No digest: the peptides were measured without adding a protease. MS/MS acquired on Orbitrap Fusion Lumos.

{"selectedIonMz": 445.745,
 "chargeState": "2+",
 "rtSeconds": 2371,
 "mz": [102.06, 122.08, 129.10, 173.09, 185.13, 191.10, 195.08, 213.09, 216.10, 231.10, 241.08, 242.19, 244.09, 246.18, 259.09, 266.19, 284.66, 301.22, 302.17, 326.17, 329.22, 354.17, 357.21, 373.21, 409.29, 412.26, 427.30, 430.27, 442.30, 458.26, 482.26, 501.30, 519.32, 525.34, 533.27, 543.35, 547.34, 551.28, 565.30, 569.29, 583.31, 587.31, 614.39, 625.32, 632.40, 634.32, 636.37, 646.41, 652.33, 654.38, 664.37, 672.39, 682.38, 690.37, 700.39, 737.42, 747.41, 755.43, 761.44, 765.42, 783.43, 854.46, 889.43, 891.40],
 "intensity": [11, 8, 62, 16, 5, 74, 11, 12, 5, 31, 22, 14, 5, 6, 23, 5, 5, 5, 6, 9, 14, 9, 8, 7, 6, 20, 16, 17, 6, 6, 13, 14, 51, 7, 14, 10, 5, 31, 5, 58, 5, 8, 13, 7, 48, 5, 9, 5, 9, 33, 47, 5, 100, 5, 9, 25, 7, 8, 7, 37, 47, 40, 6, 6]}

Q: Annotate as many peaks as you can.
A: 682.38 b6-H2O, 191.10 y2, 569.29 b5-H2O, 519.32 y5, 632.40 y6, 783.43 b7-H2O, 231.10 a2, 259.09 b2, 241.08 b2-H2O, 430.27 internal-KSLT, 173.09 y2-H2O, 242.19 internal-IK, 329.22 internal-IKS, 501.30 y5-H2O, 482.26 b4-H2O, 614.39 y6-H2O, 102.06 a1, 354.17 b3-H2O, 700.39 b6, 587.31 b5, 761.44 y7, 373.21 y4-H2O, 302.17 internal-SLT, 442.30 internal-IKSL, 458.26 internal-EIKS, 672.39 a6

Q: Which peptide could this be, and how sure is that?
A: EEIKSLTA (prob. 99%)

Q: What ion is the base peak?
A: Ion b6-H2O is the peak at m/z 682.38: the first 6 residues (EEIKSL), charge 1+ after loss of water.